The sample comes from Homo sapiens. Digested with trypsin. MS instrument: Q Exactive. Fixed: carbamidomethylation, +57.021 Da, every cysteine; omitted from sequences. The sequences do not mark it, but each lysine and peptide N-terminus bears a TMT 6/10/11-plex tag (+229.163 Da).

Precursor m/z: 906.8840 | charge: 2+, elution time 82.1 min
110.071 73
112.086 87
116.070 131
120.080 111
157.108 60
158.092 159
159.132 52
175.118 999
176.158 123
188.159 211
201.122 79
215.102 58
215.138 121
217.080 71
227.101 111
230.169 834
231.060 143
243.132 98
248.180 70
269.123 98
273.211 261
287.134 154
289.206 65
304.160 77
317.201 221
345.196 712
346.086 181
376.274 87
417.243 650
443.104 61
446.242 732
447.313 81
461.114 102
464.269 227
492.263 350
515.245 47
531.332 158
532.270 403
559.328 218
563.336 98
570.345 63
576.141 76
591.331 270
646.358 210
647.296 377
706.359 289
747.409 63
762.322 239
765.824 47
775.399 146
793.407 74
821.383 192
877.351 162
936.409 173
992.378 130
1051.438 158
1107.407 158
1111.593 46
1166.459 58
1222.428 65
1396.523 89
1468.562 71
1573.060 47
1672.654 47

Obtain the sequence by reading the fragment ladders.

For precursor m/z 906.8840 and charge 2+: neutral mass 1811.753 Da.

Start at 19.018 (water plus a proton) and follow the y series from the C-terminus:
y1 175.118: +156.100 = R
y2 304.160: +129.042 = E
y3 417.243: +113.083 = L/I
y4 532.270: +115.027 = D
y5 647.296: +115.026 = D
y6 762.322: +115.026 = D
y7 877.351: +115.029 = D
y8 992.378: +115.027 = D
y9 1107.407: +115.029 = D
y10 1222.428: +115.021 = D
y12 1468.562: +246.134 = maybe F + V; order not shown
What remains between the final y ion and the whole peptide (MH+)? 344.20 = D with the terminal +229.16

b series from the N-terminal end, starting value H+ (1.007):
b1 345.196: +344.189 = D with the terminal +229.16
b2 492.263: +147.067 = F
b3 591.331: +99.068 = V
b4 706.359: +115.028 = D
b5 821.383: +115.024 = D
b6 936.409: +115.026 = D
b7 1051.438: +115.029 = D
b8 1166.459: +115.021 = D
b10 1396.523: +230.064 = maybe D + D
Last b -> MH+ - H2O (whole peptide): 398.23 = unidentified residues

The peptide matched here is DFVDDDDDDDLER; its mass is calculated as 1811.754 Da. The steps do not tell L from I, so the letters chosen there are not shown by the ladders.

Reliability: 99%
Labelled peaks: y1 175.118 | y2 304.160 | y3 417.243 | y4 532.270 | y5 647.296 | y6 762.322 | y7 877.351 | y8 992.378 | y9 1107.407 | y10 1222.428 | y12 1468.562 | b1 345.196 | b2 492.263 | b3 591.331 | b4 706.359 | b5 821.383 | b6 936.409 | b7 1051.438 | b8 1166.459 | b10 1396.523 | y1-H2O 157.108 | y1-NH3 158.092 | y2-NH3 287.134 | y4-NH3 515.245 | a1 317.201 | a2 464.269 | a3 563.336 | internal VD 215.102 | internal LE-CO 215.138 | internal DD 231.060 | internal LE 243.132 | internal DDD 346.086 | internal DDDD 461.114 | imm R-NH3 112.086 | imm F 120.080 | intact tag 230.169